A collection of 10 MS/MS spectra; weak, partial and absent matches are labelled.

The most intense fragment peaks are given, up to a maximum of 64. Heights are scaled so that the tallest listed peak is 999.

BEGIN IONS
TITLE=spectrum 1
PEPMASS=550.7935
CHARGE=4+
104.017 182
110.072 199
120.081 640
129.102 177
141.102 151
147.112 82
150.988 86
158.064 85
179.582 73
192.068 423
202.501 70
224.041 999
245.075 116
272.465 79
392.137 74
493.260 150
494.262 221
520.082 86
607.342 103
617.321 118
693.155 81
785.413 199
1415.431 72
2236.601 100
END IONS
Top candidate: unknown
Measured neutral mass: 2199.145 Da

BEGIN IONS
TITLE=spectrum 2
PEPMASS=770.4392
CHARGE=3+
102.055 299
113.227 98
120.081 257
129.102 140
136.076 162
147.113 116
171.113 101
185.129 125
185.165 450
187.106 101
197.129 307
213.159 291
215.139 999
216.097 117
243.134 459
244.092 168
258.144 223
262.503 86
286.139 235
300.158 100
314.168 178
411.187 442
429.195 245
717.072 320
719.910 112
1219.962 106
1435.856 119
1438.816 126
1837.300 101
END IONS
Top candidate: not identified
Measured neutral mass: 2308.296 Da

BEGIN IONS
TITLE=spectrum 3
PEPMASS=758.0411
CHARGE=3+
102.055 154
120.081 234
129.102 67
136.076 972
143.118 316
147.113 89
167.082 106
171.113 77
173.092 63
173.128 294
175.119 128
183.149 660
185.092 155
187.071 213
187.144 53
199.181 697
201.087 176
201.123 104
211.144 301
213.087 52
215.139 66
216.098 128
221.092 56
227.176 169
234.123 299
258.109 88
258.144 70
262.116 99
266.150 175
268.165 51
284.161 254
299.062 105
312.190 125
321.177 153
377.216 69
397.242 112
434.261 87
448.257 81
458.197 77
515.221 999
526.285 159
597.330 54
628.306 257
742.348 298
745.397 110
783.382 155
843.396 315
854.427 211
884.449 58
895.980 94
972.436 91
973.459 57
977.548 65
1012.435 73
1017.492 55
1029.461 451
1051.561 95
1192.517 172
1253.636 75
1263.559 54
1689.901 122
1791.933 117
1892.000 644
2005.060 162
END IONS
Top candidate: unidentified
Measured neutral mass: 2271.101 Da

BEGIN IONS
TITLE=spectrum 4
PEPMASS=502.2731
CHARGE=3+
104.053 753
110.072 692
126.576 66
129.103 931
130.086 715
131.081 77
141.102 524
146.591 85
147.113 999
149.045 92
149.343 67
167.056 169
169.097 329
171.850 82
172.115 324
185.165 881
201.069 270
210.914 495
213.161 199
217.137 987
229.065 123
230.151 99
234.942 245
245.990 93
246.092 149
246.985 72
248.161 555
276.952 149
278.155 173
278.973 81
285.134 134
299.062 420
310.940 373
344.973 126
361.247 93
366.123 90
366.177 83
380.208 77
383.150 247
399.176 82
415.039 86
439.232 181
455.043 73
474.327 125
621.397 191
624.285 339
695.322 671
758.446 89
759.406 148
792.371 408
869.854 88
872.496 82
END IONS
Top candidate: unidentified
Measured neutral mass: 1503.797 Da

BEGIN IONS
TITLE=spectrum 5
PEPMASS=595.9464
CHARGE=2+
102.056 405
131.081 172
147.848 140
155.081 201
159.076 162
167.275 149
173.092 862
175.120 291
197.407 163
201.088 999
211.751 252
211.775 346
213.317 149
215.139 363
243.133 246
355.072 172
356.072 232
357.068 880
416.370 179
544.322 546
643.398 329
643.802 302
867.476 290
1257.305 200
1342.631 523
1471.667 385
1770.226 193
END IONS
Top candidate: unknown
Measured neutral mass: 1189.878 Da

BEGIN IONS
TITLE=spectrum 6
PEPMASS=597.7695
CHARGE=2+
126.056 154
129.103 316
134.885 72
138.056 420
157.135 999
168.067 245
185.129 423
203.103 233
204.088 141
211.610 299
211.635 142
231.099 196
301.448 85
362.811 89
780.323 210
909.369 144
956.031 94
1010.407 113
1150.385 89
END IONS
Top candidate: ETNEQTM[Oxidation]PTK
Probability: 35%
Measured neutral mass: 1193.524 Da
What each peak is: y1-H2O (129.10), a2 (203.10), b2 (231.10)

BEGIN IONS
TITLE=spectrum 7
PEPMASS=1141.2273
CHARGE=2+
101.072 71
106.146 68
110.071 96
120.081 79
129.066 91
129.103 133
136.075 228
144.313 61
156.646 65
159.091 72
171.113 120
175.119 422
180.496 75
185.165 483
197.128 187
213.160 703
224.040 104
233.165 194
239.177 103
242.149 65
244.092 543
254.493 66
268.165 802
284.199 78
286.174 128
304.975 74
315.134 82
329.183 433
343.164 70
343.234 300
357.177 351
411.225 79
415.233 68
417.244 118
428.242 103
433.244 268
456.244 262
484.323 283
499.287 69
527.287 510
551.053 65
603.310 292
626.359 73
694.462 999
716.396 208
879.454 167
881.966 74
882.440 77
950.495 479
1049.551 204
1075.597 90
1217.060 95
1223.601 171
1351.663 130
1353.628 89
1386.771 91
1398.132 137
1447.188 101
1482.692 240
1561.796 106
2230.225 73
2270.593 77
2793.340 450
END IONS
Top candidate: no peptide assigned
Measured neutral mass: 2280.440 Da

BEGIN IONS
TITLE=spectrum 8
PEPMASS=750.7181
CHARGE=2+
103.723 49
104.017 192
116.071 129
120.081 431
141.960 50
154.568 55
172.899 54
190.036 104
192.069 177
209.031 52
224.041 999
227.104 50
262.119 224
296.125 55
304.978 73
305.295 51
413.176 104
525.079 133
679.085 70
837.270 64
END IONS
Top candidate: unknown
Measured neutral mass: 1499.422 Da

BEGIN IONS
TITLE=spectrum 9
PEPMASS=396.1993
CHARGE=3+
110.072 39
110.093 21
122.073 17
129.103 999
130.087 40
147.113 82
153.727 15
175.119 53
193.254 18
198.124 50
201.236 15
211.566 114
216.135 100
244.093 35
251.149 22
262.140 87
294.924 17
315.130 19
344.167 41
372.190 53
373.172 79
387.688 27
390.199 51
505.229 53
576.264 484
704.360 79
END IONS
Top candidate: unknown
Measured neutral mass: 1185.576 Da

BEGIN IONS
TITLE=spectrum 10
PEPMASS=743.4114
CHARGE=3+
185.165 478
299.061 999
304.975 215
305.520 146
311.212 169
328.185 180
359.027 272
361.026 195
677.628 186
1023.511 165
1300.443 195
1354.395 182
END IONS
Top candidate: ALETHRVLTIADQTLPFFR
Probability: 45%
Measured neutral mass: 2227.212 Da
What each peak is: y8 (1023.51)

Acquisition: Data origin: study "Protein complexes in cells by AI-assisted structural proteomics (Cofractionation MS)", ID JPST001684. The sample originates from Bacillus subtilis subsp. subtilis str. 168. The protease used was trypsin. Tandem mass spectra were obtained on Q Exactive.